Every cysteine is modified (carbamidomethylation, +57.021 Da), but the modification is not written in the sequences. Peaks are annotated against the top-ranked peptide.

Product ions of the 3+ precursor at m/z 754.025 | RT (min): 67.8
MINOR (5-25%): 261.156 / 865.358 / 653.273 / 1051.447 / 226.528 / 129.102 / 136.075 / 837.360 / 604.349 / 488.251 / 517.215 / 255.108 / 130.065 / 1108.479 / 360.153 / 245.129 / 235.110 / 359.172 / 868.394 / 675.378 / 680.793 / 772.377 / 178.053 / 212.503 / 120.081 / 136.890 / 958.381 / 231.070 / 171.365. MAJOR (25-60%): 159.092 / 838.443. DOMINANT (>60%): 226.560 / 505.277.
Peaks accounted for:
* 505.277 = y4
* 159.092 = imm(W)
* 838.443 = y7
* 261.156 = y2
* 865.358 = b7
* 653.273 = b11-H2O(2+)
* 1051.447 = b8
* 129.102 = y1-H2O
* 136.075 = imm(Y)
* 604.349 = y5
* 488.251 = y4-NH3
* 517.215 = b8-H2O(2+)
* 1108.479 = b9
* 245.129 = internal PF
* 235.110 = internal YA
* 359.172 = internal PFN
* 675.378 = y6
* 120.081 = imm(F)
Top hit: AFRDNCTWGNTVYAVPFNK, probability 0.90
Calculated monoisotopic mass: 2259.0531 Da
Intensity explained: 61%
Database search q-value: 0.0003
Observed mass: 2259.053 Da

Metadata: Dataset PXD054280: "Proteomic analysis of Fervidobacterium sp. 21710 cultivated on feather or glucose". Proteins extracted by bead-beating, short SDS-PAGE migration, single band excised, cysteines alkylated, trypsin digestion; peptides analysed on Orbitrap Exploris 480 in data-dependent mode; spectral counting. The peptides come from proteins digested with trypsin. Acquired on Orbitrap Exploris 480.